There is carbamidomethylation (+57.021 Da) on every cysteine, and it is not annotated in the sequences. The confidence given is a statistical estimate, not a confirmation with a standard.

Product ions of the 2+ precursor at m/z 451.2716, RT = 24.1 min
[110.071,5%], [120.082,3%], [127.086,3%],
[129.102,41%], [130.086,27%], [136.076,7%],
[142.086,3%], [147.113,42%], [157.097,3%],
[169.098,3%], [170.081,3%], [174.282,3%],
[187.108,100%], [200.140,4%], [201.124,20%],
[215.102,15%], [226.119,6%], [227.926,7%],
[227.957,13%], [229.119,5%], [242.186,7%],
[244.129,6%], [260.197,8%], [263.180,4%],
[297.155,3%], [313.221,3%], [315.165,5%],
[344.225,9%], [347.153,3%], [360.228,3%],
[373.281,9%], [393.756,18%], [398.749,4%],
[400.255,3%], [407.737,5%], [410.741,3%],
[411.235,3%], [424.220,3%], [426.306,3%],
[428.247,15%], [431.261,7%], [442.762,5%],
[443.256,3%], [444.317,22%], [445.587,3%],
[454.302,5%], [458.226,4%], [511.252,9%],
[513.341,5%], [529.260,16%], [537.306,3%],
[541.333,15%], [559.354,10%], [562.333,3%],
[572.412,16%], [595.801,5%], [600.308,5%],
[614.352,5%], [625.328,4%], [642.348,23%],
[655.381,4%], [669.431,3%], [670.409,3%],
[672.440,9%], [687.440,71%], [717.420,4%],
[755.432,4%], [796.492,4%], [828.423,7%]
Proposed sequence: DVDKALLK (confidence 90%)
Elemental formula: C40H72N10O13; Calculated mass: 900.5280 Da; Intensity explained: 71%; Bonds covered: 7 of 7
Peak identities:
| m/z | ion |
|---|---|
| 147.113 | y1 |
| 260.197 | y2 |
| 373.281 | y3 |
| 444.317 | y4 |
| 572.412 | y5 |
| 687.440 | y6 |
| 344.225 | y6++ |
| 393.756 | y7++ |
| 215.102 | b2 |
| 458.226 | b4 |
| 529.260 | b5 |
| 642.348 | b6 |
| 755.432 | b7 |
| 129.102 | y1-H2O |
| 130.086 | y1-NH3 |
| 242.186 | y2-H2O |
| 426.306 | y4-H2O |
| 669.431 | y6-H2O |
| 670.409 | y6-NH3 |
| 511.252 | b5-H2O |
| 625.328 | b6-NH3 |
| 187.108 | a2 |
| 614.352 | a6 |
| 442.762 | prec-NH3++ |
| 200.140 | int. KA |
| 244.129 | int. DK |
| 313.221 | int. KAL |
| 315.165 | int. DKA |
| 428.247 | int. DKAL |

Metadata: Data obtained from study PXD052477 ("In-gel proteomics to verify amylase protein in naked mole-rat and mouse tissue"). Organisms in this study: Mus musculus and Heterocephalus glaber. Proteolysis: trypsin. Measured on Orbitrap Exploris 480 (HCD).